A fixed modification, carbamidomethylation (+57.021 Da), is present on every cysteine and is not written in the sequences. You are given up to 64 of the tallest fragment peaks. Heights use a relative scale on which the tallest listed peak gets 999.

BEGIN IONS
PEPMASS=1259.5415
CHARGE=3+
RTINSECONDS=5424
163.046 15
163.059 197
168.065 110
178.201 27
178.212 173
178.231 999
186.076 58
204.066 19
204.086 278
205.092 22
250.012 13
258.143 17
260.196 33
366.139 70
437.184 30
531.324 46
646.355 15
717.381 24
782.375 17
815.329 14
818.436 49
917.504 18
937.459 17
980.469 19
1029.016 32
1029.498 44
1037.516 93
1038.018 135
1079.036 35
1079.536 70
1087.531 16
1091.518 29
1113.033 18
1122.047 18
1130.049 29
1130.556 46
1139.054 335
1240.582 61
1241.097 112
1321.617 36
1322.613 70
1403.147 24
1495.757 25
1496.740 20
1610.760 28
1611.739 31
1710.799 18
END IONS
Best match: FGLSYVDFNN(+1702.58)VTADRDLK (prob. 90%)
Modified residues: an N-glycan of composition HexNAc2Hex8 on N10; Molecular formula: C157H246N26O80; Share of listed intensity explained: 39%; Backbone bonds with an ion: 7 of 17; Residues whose order the peaks leave open: F1-D7, F8-N10, R15-D16, L17-K18
Ion assignments:
1139.054: Y1²⁺
204.086: HexNAc
1038.018: Y0²⁺ M+1
168.065: HexNAc-2H2O
1037.516: Y0²⁺
366.139: HexHexNAc
1240.582: Y2²⁺
186.076: HexNAc-H2O
818.436: y7
531.324: y4
1321.617: Y3²⁺
260.196: y2
717.381: y6
917.504: y8
782.375: b7
258.143: GLS internal
646.355: y5

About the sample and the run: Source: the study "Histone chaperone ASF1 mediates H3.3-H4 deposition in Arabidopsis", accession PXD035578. The sample comes from Arabidopsis thaliana. Experimental condition: strain: Col-0; method: IP-MS, 140 min gradient, Orbitrap. Digestion was done with trypsin. Tandem mass spectra were obtained by HCD.